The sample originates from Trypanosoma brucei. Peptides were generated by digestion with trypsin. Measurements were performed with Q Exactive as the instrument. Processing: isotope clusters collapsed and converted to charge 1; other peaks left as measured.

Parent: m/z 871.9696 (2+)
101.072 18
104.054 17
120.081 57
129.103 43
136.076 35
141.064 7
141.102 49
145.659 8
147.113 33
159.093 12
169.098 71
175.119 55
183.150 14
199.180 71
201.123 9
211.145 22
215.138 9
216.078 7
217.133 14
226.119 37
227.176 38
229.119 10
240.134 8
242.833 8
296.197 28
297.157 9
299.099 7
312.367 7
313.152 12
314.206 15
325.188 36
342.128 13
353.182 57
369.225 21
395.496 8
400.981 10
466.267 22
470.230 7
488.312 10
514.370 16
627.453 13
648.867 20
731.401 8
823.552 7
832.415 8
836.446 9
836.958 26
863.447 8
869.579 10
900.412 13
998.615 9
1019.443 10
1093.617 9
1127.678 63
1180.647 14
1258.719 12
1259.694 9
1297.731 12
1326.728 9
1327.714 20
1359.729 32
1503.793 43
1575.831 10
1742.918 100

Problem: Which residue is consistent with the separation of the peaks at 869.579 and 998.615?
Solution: Gap 129.036: glutamate (E), residue mass 129.043.

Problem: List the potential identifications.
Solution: APAGSTMEEELLLLLR, very strong

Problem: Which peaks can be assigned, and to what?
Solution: 175.12 (y1); 514.37 (y4); 627.45 (y5); 869.58 (y7); 998.62 (y8); 1127.68 (y9); 1258.72 (y10); 1359.73 (y11); 1503.79 (y13); 836.45 (y15^2+); 169.10 (b2); 240.13 (b3); 297.16 (b4); 141.10 (a2); 863.45 (precursor-17^2+); 226.12 (int(PAG)); 313.15 (int(PAGS)); 104.05 (Imm-M)

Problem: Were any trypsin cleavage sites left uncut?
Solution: Zero missed sites.

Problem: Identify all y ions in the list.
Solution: y1, y4, y5, y7, y8, y9, y10, y11, y13 and y15.

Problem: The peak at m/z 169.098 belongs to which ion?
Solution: That's b2 at m/z 169.098, in other words the first 2 residues (AP), charge 1+.